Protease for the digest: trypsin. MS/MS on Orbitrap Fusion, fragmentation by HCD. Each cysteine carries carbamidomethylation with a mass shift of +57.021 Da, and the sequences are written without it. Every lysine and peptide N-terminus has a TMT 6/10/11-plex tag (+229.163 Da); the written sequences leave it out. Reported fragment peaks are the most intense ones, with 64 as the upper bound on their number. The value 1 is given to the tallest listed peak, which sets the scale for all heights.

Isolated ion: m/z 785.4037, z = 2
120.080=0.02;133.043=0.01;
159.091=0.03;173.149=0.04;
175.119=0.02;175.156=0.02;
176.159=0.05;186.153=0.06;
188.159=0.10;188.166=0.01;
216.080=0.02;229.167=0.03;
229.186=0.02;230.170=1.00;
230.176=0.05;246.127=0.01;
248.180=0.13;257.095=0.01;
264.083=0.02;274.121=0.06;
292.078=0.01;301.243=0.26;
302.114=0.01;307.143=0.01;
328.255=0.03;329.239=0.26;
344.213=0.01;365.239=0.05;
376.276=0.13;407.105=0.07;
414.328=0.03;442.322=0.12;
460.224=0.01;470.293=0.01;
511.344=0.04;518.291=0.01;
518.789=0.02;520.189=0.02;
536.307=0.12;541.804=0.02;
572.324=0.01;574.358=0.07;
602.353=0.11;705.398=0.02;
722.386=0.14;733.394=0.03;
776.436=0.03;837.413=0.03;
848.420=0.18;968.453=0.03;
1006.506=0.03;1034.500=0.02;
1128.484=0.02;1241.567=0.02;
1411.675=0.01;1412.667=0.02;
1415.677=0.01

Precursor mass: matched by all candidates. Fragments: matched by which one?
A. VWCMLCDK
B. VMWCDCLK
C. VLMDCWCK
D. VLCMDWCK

Candidate D. Matching the b and y ions to the spectrum gives 3 for A, 3 for B, 9 for C and 13 for D.

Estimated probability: 99%
Marked peaks:
- immonium C(cam), 133.043
- immonium W, 159.091
- whole tag, 230.170
- internal-LC-CO, 246.127
- internal-CM-CO, 264.083
- internal-LC, 274.121
- internal-CM, 292.078
- a1, 301.243
- internal-DW, 302.114
- b1, 329.239
- y1, 376.276
- internal-CMD, 407.105
- a2, 414.328
- b2, 442.322
- internal-LCMD, 520.189
- y2, 536.307
- a3, 574.358
- b3, 602.353
- a4, 705.398
- y3, 722.386
- b4, 733.394
- y4, 837.413
- b5, 848.420
- y5, 968.453
- a6, 1006.506
- b6, 1034.500
- y6, 1128.484
- y7, 1241.567